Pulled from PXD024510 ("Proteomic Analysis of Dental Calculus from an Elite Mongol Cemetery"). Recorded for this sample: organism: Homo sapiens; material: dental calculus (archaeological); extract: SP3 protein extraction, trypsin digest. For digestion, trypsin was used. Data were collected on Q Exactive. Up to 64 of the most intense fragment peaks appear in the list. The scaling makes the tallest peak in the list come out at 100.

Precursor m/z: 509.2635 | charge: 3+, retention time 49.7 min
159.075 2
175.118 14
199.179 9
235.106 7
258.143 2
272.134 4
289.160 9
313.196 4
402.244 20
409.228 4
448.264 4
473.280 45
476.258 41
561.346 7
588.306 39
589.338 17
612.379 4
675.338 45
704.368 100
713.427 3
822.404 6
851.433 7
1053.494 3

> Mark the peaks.
175.118 y1
289.160 y2
402.244 y3
473.280 y4
588.306 y5
675.338 y6
822.404 y7
313.196 b3
476.258 b4
589.338 b5
704.368 b6
851.433 b7
1053.494 b9
272.134 y2-NH3
448.264 a4
561.346 a5
235.106 FS internal

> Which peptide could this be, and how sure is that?
RGVYLDFSDAINR (confident, 99%)

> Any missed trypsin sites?
Cleavage was missed after R1, for a total of 1.

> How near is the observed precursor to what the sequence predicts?
+0.1 ppm, based on a calculated m/z of 509.2634.

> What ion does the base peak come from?
The signal at m/z 704.368 corresponds to b6, namely the first 6 residues (RGVYLD), charge 1+.